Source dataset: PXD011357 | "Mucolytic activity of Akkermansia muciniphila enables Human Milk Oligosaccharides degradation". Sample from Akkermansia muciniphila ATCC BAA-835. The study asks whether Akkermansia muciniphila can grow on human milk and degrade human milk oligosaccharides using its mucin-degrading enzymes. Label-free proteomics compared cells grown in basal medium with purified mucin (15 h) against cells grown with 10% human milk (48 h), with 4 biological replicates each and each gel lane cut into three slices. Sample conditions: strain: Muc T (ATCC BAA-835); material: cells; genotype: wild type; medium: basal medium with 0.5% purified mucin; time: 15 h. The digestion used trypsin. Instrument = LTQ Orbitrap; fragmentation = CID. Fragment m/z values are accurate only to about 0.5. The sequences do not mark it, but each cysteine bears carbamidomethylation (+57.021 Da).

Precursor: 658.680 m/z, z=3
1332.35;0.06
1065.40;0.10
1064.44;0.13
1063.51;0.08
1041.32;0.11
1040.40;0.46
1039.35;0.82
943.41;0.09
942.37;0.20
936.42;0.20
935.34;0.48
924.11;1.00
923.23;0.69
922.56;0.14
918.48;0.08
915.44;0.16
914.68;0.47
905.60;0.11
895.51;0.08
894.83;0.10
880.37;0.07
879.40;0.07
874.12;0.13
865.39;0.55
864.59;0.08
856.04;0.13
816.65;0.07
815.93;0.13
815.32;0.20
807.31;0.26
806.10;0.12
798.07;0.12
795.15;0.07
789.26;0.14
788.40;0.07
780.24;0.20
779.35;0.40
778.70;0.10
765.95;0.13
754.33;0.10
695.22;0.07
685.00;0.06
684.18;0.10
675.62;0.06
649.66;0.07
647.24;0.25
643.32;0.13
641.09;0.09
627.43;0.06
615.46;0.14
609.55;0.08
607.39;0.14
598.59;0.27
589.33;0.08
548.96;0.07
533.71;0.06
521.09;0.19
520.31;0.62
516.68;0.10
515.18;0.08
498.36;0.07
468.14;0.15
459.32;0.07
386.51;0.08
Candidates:
1. KGSLEKYEPYGDYVVVK (99%)
Mods: none
Theoretical neutral mass: 1973.0146 Da
Backbone bonds with an ion: 12 of 16
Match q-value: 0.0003
Neutral mass: 1973.018 Da
Fragment annotation: [(1039.35, "y9"), (923.23, "y16^2"), (520.31, "y9^2"), (865.39, "b15^2"), (935.34, "b8"), (914.68, "b16^2"), (1040.40, "y9 isotope"), (779.35, "y7"), (598.59, "b10^2"), (780.24, "y7 isotope"), (815.32, "b14^2"), (936.42, "b8 isotope"), (942.37, "y8"), (468.14, "b8^2"), (789.26, "b7-NH3"), (607.39, "y5"), (856.04, "b15-H2O^2"), (643.32, "b6"), (765.95, "b13^2"), (684.18, "b12^2"), (894.83, "y15^2"), (516.68, "b9^2"), (943.41, "y8 isotope"), (515.18, "b5"), (459.32, "b8-H2O^2"), (788.40, "b7-H2O")]